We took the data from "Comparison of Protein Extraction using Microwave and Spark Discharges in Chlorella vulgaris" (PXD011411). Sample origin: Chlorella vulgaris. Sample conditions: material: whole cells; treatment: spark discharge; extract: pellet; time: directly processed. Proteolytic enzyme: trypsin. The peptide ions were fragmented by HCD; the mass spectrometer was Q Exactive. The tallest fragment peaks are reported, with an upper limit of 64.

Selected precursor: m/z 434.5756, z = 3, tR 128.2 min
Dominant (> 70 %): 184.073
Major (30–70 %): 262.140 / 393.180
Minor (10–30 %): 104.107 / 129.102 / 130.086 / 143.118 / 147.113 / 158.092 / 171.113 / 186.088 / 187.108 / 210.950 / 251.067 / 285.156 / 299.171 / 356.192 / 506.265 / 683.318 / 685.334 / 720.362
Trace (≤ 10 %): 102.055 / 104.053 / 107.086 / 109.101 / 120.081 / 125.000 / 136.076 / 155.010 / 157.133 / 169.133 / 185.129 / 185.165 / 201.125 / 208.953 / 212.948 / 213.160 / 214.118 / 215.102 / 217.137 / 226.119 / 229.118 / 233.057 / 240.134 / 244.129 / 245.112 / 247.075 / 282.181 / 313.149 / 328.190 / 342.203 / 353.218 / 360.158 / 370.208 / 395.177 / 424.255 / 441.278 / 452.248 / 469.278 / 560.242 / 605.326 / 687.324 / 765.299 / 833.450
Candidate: AVNALLDVIMDK
P(correct): 0.99
PTMs: none
Calculated mass: 1300.7061 Da
Precursor mass error: -0.8 ppm
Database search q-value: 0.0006
Measured neutral mass: 1300.705 Da
Matched peaks: y_1 (147.11), y_2 (262.14), y_3 (393.18), y_4 (506.27), y_5 (605.33), y_6 (720.36), y_7 (833.45), b_2 (171.11), b_3 (285.16), b_4 (356.19), b_5 (469.28), y_1-H2O (129.10), y_1-NH3 (130.09), y_2-H2O (244.13), y_2-NH3 (245.11), b_5-NH3 (452.25), a_2 (143.12), internal NAL (299.17), internal LDV (328.19), internal LLD (342.20), internal IMD (360.16), imm. M (104.05)